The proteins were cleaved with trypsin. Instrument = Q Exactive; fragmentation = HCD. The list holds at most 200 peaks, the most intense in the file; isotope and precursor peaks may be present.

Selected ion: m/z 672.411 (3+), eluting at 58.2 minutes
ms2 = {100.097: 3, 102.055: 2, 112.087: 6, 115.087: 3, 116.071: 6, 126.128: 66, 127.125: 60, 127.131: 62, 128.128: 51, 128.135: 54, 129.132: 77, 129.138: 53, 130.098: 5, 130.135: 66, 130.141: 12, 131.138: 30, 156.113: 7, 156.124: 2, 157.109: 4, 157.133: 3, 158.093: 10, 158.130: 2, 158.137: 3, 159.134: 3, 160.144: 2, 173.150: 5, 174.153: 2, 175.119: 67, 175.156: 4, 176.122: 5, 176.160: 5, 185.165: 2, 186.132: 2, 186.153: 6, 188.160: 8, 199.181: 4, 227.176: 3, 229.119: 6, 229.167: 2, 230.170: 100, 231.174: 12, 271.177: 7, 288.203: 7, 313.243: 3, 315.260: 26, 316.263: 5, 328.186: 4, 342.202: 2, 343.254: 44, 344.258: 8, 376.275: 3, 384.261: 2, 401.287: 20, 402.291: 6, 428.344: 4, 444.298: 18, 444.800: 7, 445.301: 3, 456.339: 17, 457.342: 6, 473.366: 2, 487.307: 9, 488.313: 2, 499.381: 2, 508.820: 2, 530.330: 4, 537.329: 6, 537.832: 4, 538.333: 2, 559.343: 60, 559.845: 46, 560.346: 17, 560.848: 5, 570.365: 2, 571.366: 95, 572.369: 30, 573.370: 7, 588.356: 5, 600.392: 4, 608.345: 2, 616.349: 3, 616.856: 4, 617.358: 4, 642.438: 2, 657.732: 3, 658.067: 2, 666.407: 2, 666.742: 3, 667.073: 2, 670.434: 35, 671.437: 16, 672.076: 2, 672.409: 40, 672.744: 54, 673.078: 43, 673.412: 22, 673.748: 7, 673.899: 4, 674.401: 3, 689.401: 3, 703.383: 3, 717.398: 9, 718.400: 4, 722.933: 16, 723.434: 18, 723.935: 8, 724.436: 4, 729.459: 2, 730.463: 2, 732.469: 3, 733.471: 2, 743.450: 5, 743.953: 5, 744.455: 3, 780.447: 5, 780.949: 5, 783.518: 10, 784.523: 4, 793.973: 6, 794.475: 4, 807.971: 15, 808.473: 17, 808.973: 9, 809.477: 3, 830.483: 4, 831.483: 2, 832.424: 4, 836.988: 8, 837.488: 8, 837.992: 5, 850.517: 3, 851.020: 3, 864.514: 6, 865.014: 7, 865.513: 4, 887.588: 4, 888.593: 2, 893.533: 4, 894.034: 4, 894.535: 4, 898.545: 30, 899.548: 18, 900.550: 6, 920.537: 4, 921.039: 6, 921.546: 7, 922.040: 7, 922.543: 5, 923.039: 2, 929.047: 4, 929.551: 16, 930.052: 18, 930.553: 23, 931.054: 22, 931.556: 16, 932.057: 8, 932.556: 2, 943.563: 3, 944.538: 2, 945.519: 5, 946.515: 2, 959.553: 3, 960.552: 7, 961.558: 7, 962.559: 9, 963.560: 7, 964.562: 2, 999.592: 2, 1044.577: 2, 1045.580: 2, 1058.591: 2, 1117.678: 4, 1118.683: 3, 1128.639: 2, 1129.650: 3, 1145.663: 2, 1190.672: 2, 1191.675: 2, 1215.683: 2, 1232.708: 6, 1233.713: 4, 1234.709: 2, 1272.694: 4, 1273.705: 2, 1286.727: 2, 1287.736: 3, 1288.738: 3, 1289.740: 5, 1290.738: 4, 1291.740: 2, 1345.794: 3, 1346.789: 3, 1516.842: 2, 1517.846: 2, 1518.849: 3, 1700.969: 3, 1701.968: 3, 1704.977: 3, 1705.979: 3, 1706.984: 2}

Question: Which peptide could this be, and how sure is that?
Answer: [+229.1629]-LLDVLDTEK[+229.1629]ELLR - almost certain, 99%

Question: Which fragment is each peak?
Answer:
intact tag	230.170
b3	571.366
reporter ion	129.132
y1	175.119
reporter ion	130.135
reporter ion	126.128
reporter ion	127.131
y7²⁺	559.343
reporter ion	127.125
reporter ion	128.135
p³⁺ isotope	672.744
reporter ion	129.138
reporter ion	128.128
y7²⁺ isotope	559.845
b1	343.254
p³⁺ 2nd isotope	673.078
p³⁺	672.409
b4	670.434
reporter ion	131.138
b3 isotope	572.369
b6	898.545
a1	315.260
p³⁺ 3rd isotope	673.412
y3	401.287
y10²⁺ isotope	723.434
y5²⁺	444.298
b6 isotope	899.548
b10²⁺ isotope	808.473
b2	456.339
y7²⁺ 2nd isotope	560.346
y10²⁺	722.933
b4 isotope	671.437
b10²⁺	807.971
intact tag isotope	231.174
reporter ion	130.141
y1-NH3	158.093
b5	783.518
int TEK[+229.1629]E	717.398
int EK[+229.1629]	487.307
b10²⁺ 2nd isotope	808.973
b1 isotope	344.258
y12²⁺ isotope	837.488
y10²⁺ 2nd isotope	723.935
y12²⁺	836.988
b11²⁺ isotope	865.014
y5²⁺ isotope	444.800
b3 2nd isotope	573.370
y2	288.203
y2-NH3	271.177
b11²⁺	864.514
b6 2nd isotope	900.550
b2 isotope	457.342
y8	1232.708
int LD	229.119
y3 isotope	402.291
imm(R-NH3)	112.087
y12²⁺ 2nd isotope	837.992
y7²⁺ 3rd isotope	560.848
b9²⁺	743.450
y11²⁺	780.447
int TEK[+229.1629]	588.356
b9²⁺ isotope	743.953
a1 isotope	316.263
y1 isotope	176.122
y11²⁺ isotope	780.949
b5 isotope	784.523
y10²⁺ 3rd isotope	724.436
y8²⁺	616.856
int LDV	328.186
int TEK[+229.1629]E isotope	718.400
y8²⁺ isotope	617.358
a2	428.344
y7	1117.678
y1-H2O	157.109
int LL-CO	199.181
y5	887.588
b11²⁺ 2nd isotope	865.513
y4	530.330
y8 isotope	1233.713
int K[+229.1629]EL	600.392
b9²⁺ 2nd isotope	744.455
y9	1345.794
y9 isotope	1346.789
y7 isotope	1118.683
int DTEK[+229.1629]	703.383
int LL	227.176
p-H2O³⁺ isotope	666.742
b8 isotope	1129.650
y5²⁺ 2nd isotope	445.301
b10²⁺ 3rd isotope	809.477
int EK[+229.1629]E	616.349
b7	999.592
b8	1128.639
a4	642.438
imm(E)	102.055
y5 isotope	888.593
y6²⁺	508.820
y8-NH3²⁺	608.345
y3-NH3	384.261
p-H2O³⁺	666.407
int EK[+229.1629] isotope	488.313
y8 2nd isotope	1234.709
y8-NH3	1215.683
p-H2O³⁺ 2nd isotope	667.073

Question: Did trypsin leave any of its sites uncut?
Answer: n = 1; after K9.